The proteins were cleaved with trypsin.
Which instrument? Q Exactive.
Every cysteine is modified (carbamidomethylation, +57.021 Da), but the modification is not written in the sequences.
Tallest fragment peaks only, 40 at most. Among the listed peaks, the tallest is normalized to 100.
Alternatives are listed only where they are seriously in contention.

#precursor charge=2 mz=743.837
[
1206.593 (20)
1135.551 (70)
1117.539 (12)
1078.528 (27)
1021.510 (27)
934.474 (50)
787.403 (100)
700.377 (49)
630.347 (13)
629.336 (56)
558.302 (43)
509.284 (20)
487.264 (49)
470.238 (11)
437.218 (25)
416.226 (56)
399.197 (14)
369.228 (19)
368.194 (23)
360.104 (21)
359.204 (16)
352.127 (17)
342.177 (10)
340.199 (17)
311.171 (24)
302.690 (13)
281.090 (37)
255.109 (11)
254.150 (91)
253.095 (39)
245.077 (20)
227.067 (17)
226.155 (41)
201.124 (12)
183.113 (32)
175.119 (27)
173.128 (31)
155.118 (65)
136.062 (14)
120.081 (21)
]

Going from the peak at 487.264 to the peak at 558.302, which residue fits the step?
Spacing 71.038 -> alanine (A), residue mass 71.037.

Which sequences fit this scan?
  S(+79.97)IAGGSFSAAAAGPSR: firm, 99%

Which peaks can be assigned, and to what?
y1: 175.119
y3: 359.204
y4: 416.226
y5: 487.264
y6: 558.302
y7: 629.336
y8: 700.377
y9: 787.403
y10: 934.474
y11: 1021.510
y12: 1078.528
y13: 1135.551
y14: 1206.593
b2: 281.090
b3: 352.127
y3-NH3: 342.177
y4-NH3: 399.197
y5-NH3: 470.238
y13-H2O: 1117.539
b2-H3PO4: 183.113
b3-H3PO4: 254.150
b4-H3PO4: 311.171
b5-H3PO4: 368.194
a2: 253.095
Imm-F: 120.081

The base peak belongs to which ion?
For m/z 787.403, the assignment is y9: the last 9 residues (SAAAAGPSR), charge 1+.

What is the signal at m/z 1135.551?
The signal at m/z 1135.551 corresponds to y13, namely the last 13 residues (GGSFSAAAAGPSR), charge 1+.

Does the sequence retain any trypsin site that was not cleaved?
Missed sites: 0.